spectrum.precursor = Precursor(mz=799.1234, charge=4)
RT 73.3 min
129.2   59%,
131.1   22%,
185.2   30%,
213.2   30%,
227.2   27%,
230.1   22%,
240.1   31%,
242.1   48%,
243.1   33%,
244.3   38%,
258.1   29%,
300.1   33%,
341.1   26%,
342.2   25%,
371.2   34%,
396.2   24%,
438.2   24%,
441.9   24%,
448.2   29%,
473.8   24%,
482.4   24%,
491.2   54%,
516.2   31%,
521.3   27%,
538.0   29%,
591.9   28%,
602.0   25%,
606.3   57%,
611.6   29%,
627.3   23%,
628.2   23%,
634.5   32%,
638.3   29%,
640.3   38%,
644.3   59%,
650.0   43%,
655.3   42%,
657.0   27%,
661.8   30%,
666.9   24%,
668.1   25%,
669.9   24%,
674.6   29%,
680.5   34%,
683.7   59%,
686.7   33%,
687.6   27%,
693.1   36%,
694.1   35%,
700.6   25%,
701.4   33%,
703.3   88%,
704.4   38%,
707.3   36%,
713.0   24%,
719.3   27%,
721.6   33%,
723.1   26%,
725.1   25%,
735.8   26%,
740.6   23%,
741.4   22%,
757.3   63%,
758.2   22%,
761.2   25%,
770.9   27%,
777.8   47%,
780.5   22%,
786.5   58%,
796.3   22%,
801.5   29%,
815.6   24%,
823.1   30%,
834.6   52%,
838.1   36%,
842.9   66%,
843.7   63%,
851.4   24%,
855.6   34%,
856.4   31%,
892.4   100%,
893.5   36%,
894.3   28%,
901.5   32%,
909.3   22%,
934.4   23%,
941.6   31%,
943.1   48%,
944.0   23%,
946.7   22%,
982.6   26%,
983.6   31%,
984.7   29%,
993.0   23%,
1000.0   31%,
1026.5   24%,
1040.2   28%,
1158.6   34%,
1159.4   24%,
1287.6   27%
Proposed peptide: IQKEEEPENNTVIEGVKEES[+79.9663]QPDENTK
Certainty: 95%
Modifications: phosphorylation on S20
Molecular formula: C129H210N35O57P
Mass error: +9.3 ppm
Share of listed intensity explained: 23%
Bonds covered: 7 of 26
Protein match: SWI/SNF complex subunit SWI3 (SWI3, P32591)
Protein's organism: Saccharomyces cerevisiae
Measured neutral mass: 3192.464 Da
Labelled peaks: 230.1: y2-H2O | 242.1: b2 | 491.2: y4 | 606.3: y5 | 628.2: b5 or y16^3+ | 657.0: b11^2+ | 703.3: y6 | 704.4: y6 M+1 | 757.3: b6 | 758.2: b6 M+1 | 770.9: y13^2+ | 786.5: y14-H3PO4^2+ | 892.4: y15^2+ or y16-H3PO4^2+ | 941.6: y16^2+ | 943.1: y17-H3PO4^2+ | 1158.6: y10-H3PO4 | 1159.4: y10-H3PO4 M+1

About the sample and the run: The sample under study is from Saccharomyces cerevisiae. Protease used: trypsin. Instrument of acquisition: Orbitrap Fusion Lumos. Fragment tolerance: 0.5 m/z.